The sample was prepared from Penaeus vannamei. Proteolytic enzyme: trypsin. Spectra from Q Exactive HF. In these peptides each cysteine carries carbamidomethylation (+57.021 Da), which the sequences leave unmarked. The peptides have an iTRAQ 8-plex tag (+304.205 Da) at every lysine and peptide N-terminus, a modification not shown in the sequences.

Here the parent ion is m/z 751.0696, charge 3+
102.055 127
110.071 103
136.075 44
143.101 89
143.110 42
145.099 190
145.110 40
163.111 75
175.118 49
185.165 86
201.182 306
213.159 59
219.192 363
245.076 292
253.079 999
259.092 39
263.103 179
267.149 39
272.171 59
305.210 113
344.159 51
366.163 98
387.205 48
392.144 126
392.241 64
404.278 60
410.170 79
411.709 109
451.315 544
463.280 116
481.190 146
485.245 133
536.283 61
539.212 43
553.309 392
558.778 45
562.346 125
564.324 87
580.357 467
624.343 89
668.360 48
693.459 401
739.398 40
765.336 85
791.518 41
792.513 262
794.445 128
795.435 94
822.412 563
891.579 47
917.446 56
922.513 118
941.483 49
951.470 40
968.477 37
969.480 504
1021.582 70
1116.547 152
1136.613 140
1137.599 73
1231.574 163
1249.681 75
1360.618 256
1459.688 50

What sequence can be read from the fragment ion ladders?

Precursor m/z = 751.0696, charge = 3+, neutral mass = 2250.187 Da.

For the y series, read from the C-terminus and start from water plus a proton (19.018):
y1 451.315: +432.297 = K(+304.21)
y2 580.357: +129.042 = E
y4 792.513: +212.156 = a mass that would fit L/I + V
y5 891.579: +99.066 = V
Step from the final y ion to the whole peptide (MH+): 1359.62 = a gap, not read here

b ladder, starting at 1.007 for a proton, read from the N-terminus:
b1 392.241: +391.234 = S with the terminal +304.21
b2 463.280: +71.039 = A
b3 564.324: +101.044 = T
b5 822.412: +258.088 = tentatively E + E
b6 969.480: +147.068 = F
b7 1116.547: +147.067 = F
b8 1231.574: +115.027 = D
b9 1360.618: +129.044 = E
b10 1459.688: +99.070 = V

These singly charged ions give only part of the sequence: SAT[258.088]FFDEV[212.156]EK.

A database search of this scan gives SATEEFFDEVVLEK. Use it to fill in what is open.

- EE: calculated 258.085, observed 258.088
- VL: calculated 212.152, observed 212.156
Peptide mass: 2250.188 Da (calculated).

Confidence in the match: 0.99
Annotation: 822.412 is b(5); 451.315 is y(1); 969.480 is b(6); 580.357 is y(2); 792.513 is y(4); 1360.618 is b(9); 1231.574 is b(8); 1116.547 is b(7); 102.055 is immonium E; 392.144 is internal FDE; 562.346 is y(2)-H2O; 463.280 is b(2); 305.210 is intact tag; 564.324 is b(3); 410.170 is internal FFD; 392.241 is b(1); 1459.688 is b(10); 941.483 is a(6); 891.579 is y(5); 539.212 is internal EFFD; 951.470 is b(6)-H2O